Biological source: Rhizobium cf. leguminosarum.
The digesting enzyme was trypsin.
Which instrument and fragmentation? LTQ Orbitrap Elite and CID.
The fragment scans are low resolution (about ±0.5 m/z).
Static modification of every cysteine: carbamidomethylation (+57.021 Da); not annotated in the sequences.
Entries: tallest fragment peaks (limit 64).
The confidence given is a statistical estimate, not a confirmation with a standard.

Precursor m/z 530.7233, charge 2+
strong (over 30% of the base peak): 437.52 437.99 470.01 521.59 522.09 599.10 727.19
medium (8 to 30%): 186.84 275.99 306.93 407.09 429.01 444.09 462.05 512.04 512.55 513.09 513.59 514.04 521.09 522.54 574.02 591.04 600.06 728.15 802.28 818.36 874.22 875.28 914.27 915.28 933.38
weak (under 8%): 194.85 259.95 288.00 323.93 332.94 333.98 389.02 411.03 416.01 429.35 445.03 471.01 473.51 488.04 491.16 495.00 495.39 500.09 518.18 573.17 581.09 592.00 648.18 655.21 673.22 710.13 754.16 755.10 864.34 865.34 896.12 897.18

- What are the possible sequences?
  {"ADFQEYCK": "99%"}

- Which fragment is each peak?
  186.84 → b2
306.93 → y2
437.52 → y6++
444.09 → b4-H2O
462.05 → b4
470.01 → y3
471.01 → y3 isotope
521.59 → p-H2O++
573.17 → b5-H2O
574.02 → b5-NH3
581.09 → y4-H2O
591.04 → b5
592.00 → b5 isotope
599.10 → y4
600.06 → y4 isotope
710.13 → y5-NH3
727.19 → y5
728.15 → y5 isotope
754.16 → b6
874.22 → y6
875.28 → y6 isotope
896.12 → b7-H2O
914.27 → b7
915.28 → b7 isotope

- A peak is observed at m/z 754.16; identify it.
  m/z 754.16 is identified as b6, representing the first 6 residues (ADFQEY), charge 1+.

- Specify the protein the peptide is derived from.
  DUF3617 family protein (GGE66_001424, A0A7W9ZPH7, Rhizobium leguminosarum), residues 55 to 62; the same sequence is also encoded elsewhere (other genes: 4).

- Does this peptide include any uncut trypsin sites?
  None were missed.